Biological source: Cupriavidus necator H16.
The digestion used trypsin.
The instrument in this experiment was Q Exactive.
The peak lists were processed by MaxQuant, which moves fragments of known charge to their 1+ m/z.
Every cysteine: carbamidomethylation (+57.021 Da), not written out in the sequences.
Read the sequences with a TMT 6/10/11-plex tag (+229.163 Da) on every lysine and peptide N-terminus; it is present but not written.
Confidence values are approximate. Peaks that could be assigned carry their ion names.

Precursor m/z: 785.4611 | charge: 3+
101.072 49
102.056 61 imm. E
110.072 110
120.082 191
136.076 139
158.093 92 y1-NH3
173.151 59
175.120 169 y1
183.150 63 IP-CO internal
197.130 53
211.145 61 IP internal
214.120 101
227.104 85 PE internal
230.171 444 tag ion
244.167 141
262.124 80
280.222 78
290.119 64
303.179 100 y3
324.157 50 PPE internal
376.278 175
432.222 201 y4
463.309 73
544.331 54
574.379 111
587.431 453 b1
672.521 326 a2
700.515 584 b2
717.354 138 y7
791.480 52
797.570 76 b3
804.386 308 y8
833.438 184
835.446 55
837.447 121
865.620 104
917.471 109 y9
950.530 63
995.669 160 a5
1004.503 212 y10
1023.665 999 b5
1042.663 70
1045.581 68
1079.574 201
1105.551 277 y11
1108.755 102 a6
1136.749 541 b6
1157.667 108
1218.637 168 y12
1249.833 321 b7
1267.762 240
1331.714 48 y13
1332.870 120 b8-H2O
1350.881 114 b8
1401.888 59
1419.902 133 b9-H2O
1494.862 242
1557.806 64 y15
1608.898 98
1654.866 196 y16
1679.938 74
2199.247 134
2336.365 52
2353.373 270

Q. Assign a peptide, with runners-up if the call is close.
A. KIPPEILTSLSGIDEAGR - 99%

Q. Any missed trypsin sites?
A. Cleavage did not occur after K1; the total is 1.